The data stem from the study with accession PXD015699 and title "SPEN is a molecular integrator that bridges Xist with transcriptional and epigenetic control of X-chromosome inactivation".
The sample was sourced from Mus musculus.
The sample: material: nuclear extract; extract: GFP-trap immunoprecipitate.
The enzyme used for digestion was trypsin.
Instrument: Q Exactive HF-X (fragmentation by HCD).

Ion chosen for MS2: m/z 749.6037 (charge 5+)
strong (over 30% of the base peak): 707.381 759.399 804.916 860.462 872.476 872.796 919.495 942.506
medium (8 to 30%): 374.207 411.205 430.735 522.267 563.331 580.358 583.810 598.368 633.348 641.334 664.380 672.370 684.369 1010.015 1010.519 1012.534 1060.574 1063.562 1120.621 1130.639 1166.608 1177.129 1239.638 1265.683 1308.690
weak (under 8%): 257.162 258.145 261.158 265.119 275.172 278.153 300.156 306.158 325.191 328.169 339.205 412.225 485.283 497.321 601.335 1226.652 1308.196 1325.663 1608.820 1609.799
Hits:
  LRNLTYSAPLYVDITKTVIKEGEEQLQTQHQK (confidence 90%)
PTMs: none
Molecular formula: C166H271N45O53
Calculated monoisotopic mass: 3742.9894 Da
Precursor error: -1.9 ppm
Matched intensity: 39%
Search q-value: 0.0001
Protein match: DNA-directed RNA polymerase II subunit RPB2 (Polr2b, Q8CFI7)
Residues: 115-146
Peaks accounted for: 275.172 is y2+, 412.225 is y3+, 641.334 is y5+, 1010.519 is y8+, 1325.663 is y11+, 1012.534 is y17++, 1177.129 is y20++, 1226.652 is y21++, 1308.196 is y22++, 872.476 is y22+++, 942.506 is y24+++, 497.321 is b4+, 598.368 is b5+, 919.495 is b8+, 257.162 is y2-H2O+, 258.145 is y2-NH3+, 580.358 is b5-H2O+, 374.207 is internal PLY, 485.283 is internal RNLT, 1308.690 is y22++ isotope